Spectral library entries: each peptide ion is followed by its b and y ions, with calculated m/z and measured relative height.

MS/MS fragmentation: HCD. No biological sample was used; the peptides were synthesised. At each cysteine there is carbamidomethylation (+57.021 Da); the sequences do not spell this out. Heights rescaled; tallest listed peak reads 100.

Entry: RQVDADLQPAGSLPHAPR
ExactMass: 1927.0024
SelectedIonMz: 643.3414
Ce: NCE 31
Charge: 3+
msms:
- [175.12, 4, "y1"]
- [240.64, 2, "y4^2"]
- [272.17, 8, "y2"]
- [285.17, 1, "b2"]
- [285.65, 1, "b5^2"]
- [289.16, 14, "y5^2"]
- [343.17, 4, "b6^2"]
- [343.21, 7, "y3"]
- [345.71, 1, "y6^2"]
- [384.24, 4, "b3"]
- [399.71, 8, "b7^2"]
- [417.73, 4, "y8^2"]
- [453.25, 4, "y9^2"]
- [463.74, 2, "b8^2"]
- [480.27, 4, "y4"]
- [499.26, 10, "b4"]
- [501.78, 49, "y10^2"]
- [512.26, 2, "b9^2"]
- [547.78, 1, "b10^2"]
- [570.30, 6, "b5"]
- [577.32, 55, "y5"]
- [685.33, 100, "b6"]
- [690.40, 6, "y6"]
- [777.44, 6, "y7"]
- [793.41, 1, "b15^2"]
- [798.41, 43, "b7"]
- [905.50, 17, "y9"]
- [926.47, 68, "b8"]
- [1002.55, 86, "y10"]
- [1130.61, 1, "y11"]
- [1151.58, 1, "b11"]
- [1238.61, 1, "b12"]
- [1351.70, 2, "b13"]

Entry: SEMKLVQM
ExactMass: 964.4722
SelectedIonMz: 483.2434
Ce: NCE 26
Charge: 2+
msms:
- [150.06, 69, "y1"]
- [217.08, 100, "b2"]
- [278.12, 26, "y2"]
- [344.69, 5, "b6^2"]
- [348.12, 8, "b3"]
- [377.19, 2, "y3"]
- [408.72, 20, "b7^2"]
- [476.22, 8, "b4"]
- [490.27, 2, "y4"]
- [589.30, 32, "b5"]
- [618.36, 15, "y5"]
- [688.37, 83, "b6"]
- [749.40, 92, "y6"]
- [816.43, 52, "b7"]
- [878.45, 3, "y7"]

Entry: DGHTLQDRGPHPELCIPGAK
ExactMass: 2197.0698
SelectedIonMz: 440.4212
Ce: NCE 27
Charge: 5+
msms:
- [147.11, 13, "y1"]
- [186.62, 25, "y4^2"]
- [218.15, 9, "y2"]
- [275.17, 25, "y3"]
- [310.11, 4, "b3"]
- [372.22, 100, "y4"]
- [411.16, 2, "b4"]
- [480.89, 49, "b13^3"]
- [518.59, 54, "b14^3"]
- [539.26, 3, "b10^2"]
- [571.93, 19, "b15^3"]
- [607.79, 30, "b11^2"]
- [720.83, 23, "b13^2"]
- [777.38, 26, "b14^2"]
- [857.39, 4, "b15^2"]

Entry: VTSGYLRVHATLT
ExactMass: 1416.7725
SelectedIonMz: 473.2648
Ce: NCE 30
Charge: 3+
msms:
- [120.07, 58, "y1"]
- [201.12, 80, "b2"]
- [233.15, 37, "y2"]
- [334.20, 5, "y3"]
- [405.23, 7, "y4"]
- [455.78, 2, "y8^2"]
- [507.28, 22, "b9^2"]
- [537.31, 4, "y9^2"]
- [542.29, 10, "y5"]
- [542.80, 25, "b10^2"]
- [565.82, 17, "y10^2"]
- [593.32, 28, "b11^2"]
- [609.34, 99, "y11^2"]
- [641.36, 6, "y6"]
- [649.86, 3, "b12^2"]
- [659.86, 100, "y12^2"]
- [777.43, 11, "b7"]
- [797.46, 13, "y7"]
- [876.49, 4, "b8"]
- [910.55, 10, "y8"]
- [1073.61, 4, "y9"]
- [1130.63, 8, "y10"]

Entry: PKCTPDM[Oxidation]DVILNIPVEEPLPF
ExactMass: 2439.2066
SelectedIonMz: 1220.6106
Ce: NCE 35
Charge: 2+
msms:
- [226.15, 3, "b2"]
- [263.14, 100, "y2"]
- [376.22, 3, "y3"]
- [386.19, 2, "b3"]
- [473.28, 4, "y4"]
- [487.23, 4, "b4"]
- [587.27, 2, "b10^2"]
- [699.31, 3, "b6"]
- [700.83, 3, "b12^2"]
- [757.37, 3, "b13^2"]
- [927.48, 3, "y8"]
- [961.38, 4, "b8"]
- [1060.44, 3, "b9"]
- [1173.53, 3, "b10"]
- [1286.61, 2, "b11"]
- [1400.65, 5, "b12"]
- [1513.74, 4, "b13"]

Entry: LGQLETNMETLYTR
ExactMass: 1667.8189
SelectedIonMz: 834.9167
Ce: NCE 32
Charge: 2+
msms:
- [171.11, 15, "b2"]
- [175.12, 23, "y1"]
- [276.17, 15, "y2"]
- [299.17, 75, "b3"]
- [439.23, 22, "y3"]
- [552.31, 15, "y4"]
- [653.36, 23, "y5"]
- [778.37, 8, "y13^2"]
- [782.40, 30, "y6"]
- [913.44, 30, "y7"]
- [1027.49, 45, "y8"]
- [1128.54, 100, "y9"]
- [1257.58, 90, "y10"]
- [1370.66, 50, "y11"]

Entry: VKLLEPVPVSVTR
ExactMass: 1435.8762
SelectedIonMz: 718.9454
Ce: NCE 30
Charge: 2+
msms:
- [175.12, 12, "y1"]
- [228.17, 19, "b2"]
- [329.70, 2, "y6^2"]
- [341.25, 13, "b3"]
- [375.24, 24, "y3"]
- [454.34, 4, "b4"]
- [583.38, 14, "b5"]
- [658.39, 16, "y6"]
- [669.41, 7, "y12^2"]
- [854.51, 100, "y8"]
- [983.55, 31, "y9"]
- [1096.64, 29, "y10"]
- [1209.72, 25, "y11"]